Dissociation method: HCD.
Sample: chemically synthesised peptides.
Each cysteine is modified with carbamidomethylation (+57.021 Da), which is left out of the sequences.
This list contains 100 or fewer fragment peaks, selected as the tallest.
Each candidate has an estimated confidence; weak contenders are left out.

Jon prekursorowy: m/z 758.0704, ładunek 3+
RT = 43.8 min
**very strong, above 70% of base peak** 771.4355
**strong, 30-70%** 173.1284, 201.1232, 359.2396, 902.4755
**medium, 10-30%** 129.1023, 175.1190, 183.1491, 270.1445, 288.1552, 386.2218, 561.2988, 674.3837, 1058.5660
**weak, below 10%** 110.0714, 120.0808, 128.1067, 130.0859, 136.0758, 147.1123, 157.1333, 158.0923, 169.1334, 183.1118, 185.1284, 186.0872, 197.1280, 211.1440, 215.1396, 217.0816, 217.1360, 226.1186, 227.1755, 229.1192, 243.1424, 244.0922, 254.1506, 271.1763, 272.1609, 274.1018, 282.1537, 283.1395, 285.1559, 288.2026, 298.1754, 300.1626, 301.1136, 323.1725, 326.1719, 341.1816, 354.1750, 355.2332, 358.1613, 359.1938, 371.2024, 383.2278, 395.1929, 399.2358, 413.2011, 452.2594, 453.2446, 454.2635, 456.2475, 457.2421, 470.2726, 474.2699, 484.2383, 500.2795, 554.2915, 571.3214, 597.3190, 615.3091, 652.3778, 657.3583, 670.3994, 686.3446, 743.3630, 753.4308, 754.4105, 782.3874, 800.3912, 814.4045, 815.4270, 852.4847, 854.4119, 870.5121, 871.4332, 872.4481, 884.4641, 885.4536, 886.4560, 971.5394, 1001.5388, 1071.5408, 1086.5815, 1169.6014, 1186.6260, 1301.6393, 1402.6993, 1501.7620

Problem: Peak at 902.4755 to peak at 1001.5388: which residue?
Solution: Peak-to-peak difference 99.0633; matches valine (V), residue mass 99.0684.

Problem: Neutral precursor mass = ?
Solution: Neutral mass = 3 × (m/z − 1.00728) = 2271.189 Da.

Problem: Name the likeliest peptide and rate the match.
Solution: SLSLAGNKVTDQGVMPLSDALR (prob. 99%)

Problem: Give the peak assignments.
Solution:
- y(1) +R, 175.12
- y(2) +L, 288.20
- y(3) +A, 359.24
- y(4) +D, 474.27
- y(5) +S, 561.30
- y(6) +L, 674.38
- y(8) +MP, 902.48
- y(9) +V, 1001.54
- y(10) +G, 1058.57
- y(11) +Q, 1186.63
- y(12) +D, 1301.64
- y(13) +T, 1402.70
- y(15) 2+ +KV, 815.43
- y(16) 2+ +N, 872.45
- b(2) +SL, 201.12
- b(3) +S, 288.16
- b(8), 771.44
- b(8) 2+, 386.22
- b(9) +V, 870.51
- b(11) +TD, 1086.58
- b(15), 1501.76
- y(1)-NH3, 158.09
- y(2)-NH3, 271.18
- y(4)-NH3, 457.24
- y(6)-NH3, 657.36
- y(8)-H2O, 884.46
- y(8)-NH3, 885.45
- y(11)-NH3, 1169.60
- b(2)-H2O, 183.11
- b(3)-H2O, 270.14
- b(4)-H2O, 383.23
- b(5)-H2O, 454.26
- b(8)-H2O, 753.43
- b(8)-NH3, 754.41
- a(2), 173.13
- int(LA-CO), 157.13
- int(PL-CO), 183.15
- int(LA), 185.13
- int(QG), 186.09
- int(PL), 211.14
- int(TD), 217.08
- int(DQ), 244.09
- int(SLA-H2O), 254.15
- int(SLA), 272.16
- int(SDA), 274.10
- int(QGV), 285.16
- int(PLS), 298.18
- int(DQG), 301.11
- int(AGNK), 371.20
- int(GNKV), 399.24
- int(PLSD), 413.20
- int(PLSDA), 484.24
- y(8)-NH3 iso1, 886.46

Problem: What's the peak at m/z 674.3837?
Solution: Identity of m/z 674.3837: y(6) - the last 6 residues (LSDALR), charge 1+.

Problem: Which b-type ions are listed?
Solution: b2, b3, b8, b9, b11 and b15.

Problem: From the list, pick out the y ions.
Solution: y1, y2, y3, y4, y5, y6, y8, y9, y10, y11, y12, y13, y15 and y16.

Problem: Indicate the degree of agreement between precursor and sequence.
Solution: Against the calculated m/z of 758.0704, the error is 0.0 ppm.